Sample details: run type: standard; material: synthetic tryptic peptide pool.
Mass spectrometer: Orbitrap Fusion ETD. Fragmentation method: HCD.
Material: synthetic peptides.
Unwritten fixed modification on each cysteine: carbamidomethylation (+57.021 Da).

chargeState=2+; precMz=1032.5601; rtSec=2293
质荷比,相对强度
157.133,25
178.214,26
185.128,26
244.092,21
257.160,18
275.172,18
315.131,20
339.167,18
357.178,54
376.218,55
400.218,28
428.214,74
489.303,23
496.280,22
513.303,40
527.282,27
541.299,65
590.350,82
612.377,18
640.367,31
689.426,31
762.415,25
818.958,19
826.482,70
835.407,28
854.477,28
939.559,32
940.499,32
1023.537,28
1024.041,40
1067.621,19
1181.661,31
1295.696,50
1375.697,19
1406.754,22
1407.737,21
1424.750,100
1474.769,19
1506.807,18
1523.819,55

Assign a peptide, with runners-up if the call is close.
ALGDALVENNQLHVTLTQK (confidence 0.99)

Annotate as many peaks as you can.
y2 +QK (275.172) | y3 +T (376.218) | y4 +L (489.303) | y5 +T (590.350) | y6 +V (689.426) | y7 +H (826.482) | y8 +L (939.559) | y9 +Q (1067.621) | y10 +N (1181.661) | y11 +N (1295.696) | y12 +E (1424.750) | y13 +V (1523.819) | y13^2 (762.415) | y14^2 +L (818.958) | y15^2 +A (854.477) | y17^2 +GD (940.499) | b2 +AL (185.128) | b4 +GD (357.178) | b5 +A (428.214) | b6 +L (541.299) | b7 +V (640.367) | b13 (1375.697) | b14 +V (1474.769) | y2-18 (257.160) | y12-18 (1406.754) | y12-17 (1407.737) | y13-17 (1506.807) | b4-18 (339.167) | a2 (157.133) | a5 (400.218) | a6 (513.303) | a7 (612.377) | p-17^2 (1024.041) | internal EN (244.092)

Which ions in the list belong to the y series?
y2, y3, y4, y5, y6, y7, y8, y9, y10, y11, y12, y13, y14, y15 and y17.

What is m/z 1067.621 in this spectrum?
The peak at m/z 1067.621 belongs to y9, i.e. the last 9 residues (QLHVTLTQK), charge 1+.

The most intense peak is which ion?
m/z 1424.750 is y12: the last 12 residues (ENNQLHVTLTQK), charge 1+.